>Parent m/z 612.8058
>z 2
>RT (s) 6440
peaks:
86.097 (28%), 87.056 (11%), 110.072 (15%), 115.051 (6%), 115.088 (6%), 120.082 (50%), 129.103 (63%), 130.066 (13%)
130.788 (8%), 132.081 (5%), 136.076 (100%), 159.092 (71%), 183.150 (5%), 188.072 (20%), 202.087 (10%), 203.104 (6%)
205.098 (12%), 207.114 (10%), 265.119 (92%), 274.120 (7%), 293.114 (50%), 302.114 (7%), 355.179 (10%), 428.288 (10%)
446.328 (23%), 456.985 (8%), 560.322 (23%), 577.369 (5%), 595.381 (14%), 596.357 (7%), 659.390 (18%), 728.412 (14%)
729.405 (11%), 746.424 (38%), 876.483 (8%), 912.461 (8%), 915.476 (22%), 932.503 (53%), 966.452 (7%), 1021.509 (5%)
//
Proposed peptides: {"YEWSVKLNW": "99%"}
PTMs: none
Precursor error: -0.4 ppm
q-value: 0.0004
From protein: Activator of 90 kDa heat shock protein ATPase homolog 1 (AHSA1, O95433)
Protein positions: 81-89
Protein's organism: Homo sapiens
Precursor neutral mass: 1223.597 Da
Assignments:
| m/z | ion |
|---|---|
| 136.076 | immonium Y |
| 265.119 | a(2) |
| 159.092 | immonium W |
| 932.503 | y(7) |
| 293.114 | b(2) |
| 746.424 | y(6) |
| 86.097 | immonium L/I |
| 560.322 | y(4) |
| 915.476 | y(7)-NH3 |
| 659.390 | y(5) |
| 728.412 | y(6)-H2O |
| 205.098 | y(1) |
| 87.056 | immonium N |
| 428.288 | int(SVKL) |
| 302.114 | y(2)-NH3 |
| 274.120 | int(WS) |

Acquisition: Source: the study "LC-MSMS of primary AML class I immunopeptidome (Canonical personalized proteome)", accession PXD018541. The sample was obtained from Homo sapiens. Sample conditions: material: xenograft tumor from NSG mouse; clinical group: acute myeloid leukemia; extract: MHC class I peptides. The peptides were measured without protease digestion. Measurements were performed with Q Exactive HF as the instrument.